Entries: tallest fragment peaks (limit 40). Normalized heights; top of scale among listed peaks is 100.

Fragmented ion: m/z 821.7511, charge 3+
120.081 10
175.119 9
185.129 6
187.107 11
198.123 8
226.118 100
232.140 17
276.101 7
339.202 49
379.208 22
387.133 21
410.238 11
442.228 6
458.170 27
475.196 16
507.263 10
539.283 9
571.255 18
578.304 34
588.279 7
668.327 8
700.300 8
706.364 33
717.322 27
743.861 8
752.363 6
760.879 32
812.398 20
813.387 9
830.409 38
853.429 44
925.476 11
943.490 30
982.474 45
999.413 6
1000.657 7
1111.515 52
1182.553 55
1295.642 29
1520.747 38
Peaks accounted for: F immonium at 120.081, y1 at 175.119, int AL at 185.129, int PQ-28 at 198.123, int PQ at 226.118, y2 at 232.140, b2 at 276.101, int IPQ at 339.202, y3 at 379.208, b3-17 at 387.133, int PQLA at 410.238, int QALE at 442.228, b4-17 at 458.170, b4 at 475.196, y4 at 507.263, int PQLAE at 539.283, b5-17 at 571.255, y5 at 578.304, b5 at 588.279, int PQLAEE at 668.327, b6-17 at 700.300, y6 at 706.364, b6 at 717.322, y13-17^2+ at 752.363, y13^2+ at 760.879, b7-18 at 812.398, b7-17 at 813.387, b7 at 830.409, y7 at 853.429, b8-18 at 925.476, b8 at 943.490, y8 at 982.474, y9 at 1111.515, y10 at 1182.553, y11 at 1295.642, y13 at 1520.747
Best hit: QM[+15.9949]QALELIPQLAEEFQAQFGR
Confidence in the match: near certain
Competing matches: n/a
Calculated monoisotopic mass: 2462.2264 Da | Precursor mass error: +2.1 ppm | Share of listed intensity explained: 97% | From protein: Pyruvate ferredoxin oxidoreductase (porA, A0A2K8U5B3) | Residues: 225-245 | Species: Candidatus Thiodictyon | Precursor neutral mass: 2462.231 Da

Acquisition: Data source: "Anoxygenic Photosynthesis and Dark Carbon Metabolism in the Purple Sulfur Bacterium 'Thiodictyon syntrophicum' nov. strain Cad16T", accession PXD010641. The sample was sourced from Candidatus Thiodictyon syntrophicum str. Cad16. Recorded for this sample: strain: Cad16T; genome: GCA_002813775.1; material: cells from in situ dialysis bag culture; medium: autotrophic Pfennig's medium II; setting: Lake Cadagno chemocline, in situ. The protease here was trypsin. Setup: Q Exactive, HCD.